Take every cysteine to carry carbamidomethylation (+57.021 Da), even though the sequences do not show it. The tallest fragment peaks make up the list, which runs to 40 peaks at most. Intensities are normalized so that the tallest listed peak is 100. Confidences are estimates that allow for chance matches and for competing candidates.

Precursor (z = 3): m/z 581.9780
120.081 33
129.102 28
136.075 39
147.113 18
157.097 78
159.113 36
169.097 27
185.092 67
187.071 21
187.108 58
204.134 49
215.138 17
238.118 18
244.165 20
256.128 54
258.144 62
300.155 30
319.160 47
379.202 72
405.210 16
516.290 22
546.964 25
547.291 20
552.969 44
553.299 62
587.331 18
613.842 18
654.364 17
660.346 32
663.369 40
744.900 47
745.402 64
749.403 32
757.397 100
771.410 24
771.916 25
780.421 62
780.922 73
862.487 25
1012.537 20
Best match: SPAYTLVWTRLHN[Deamidated]GK [0.99]
Elemental formula: C80H122N22O22 | Calculated mass: 1742.9104 Da | Mass error: +1.0 ppm | Intensity explained: 63% | Backbone bonds with an ion: 8 of 14 | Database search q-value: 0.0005 | Protein's organism: Mus musculus | Residues whose order the peaks leave open: T5-V7, W8-H12
Annotated peaks:
m/z 129.102: y1-18
m/z 136.075: imm(Y)
m/z 147.113: y1
m/z 157.097: a2
m/z 169.097: PA internal
m/z 185.092: b2
m/z 187.108: y2-17
m/z 204.134: y2
m/z 215.138: TL internal
m/z 238.118: b3-18
m/z 256.128: b3
m/z 319.160: y3
m/z 552.969: y14(3+)
m/z 553.299: y14(3+)+i
m/z 654.364: y11-18(2+)
m/z 663.369: y11(2+)
m/z 744.900: y12(2+)
m/z 745.402: y12(2+)+i
m/z 771.410: y13-18(2+)
m/z 771.916: y13-18(2+)+i
m/z 780.421: y13(2+)
m/z 780.922: y13(2+)+i
m/z 1012.537: y8

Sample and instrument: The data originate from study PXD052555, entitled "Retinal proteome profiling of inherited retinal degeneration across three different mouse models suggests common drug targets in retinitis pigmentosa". The sample was taken from Mus musculus. Frozen retinas ground in liquid nitrogen, lysed in SDC buffer, reduced with TCEP, alkylated with chloroacetamide, digested with Lys-C and trypsin, desalted on C18; label-free DDA LC-MS/MS on Q Exactive, MaxQuant/MaxLFQ quantification. Conditions of this sample: material: retina; genotype: Pde6b rd10 homozygous; health: retinitis pigmentosa model; time: postnatal day 38; setting: dark rearing to postnatal day 28, then cyclic light rearing for 9 days; sex: female. Digestion: trypsin. Instrument: Q Exactive; fragmentation: HCD.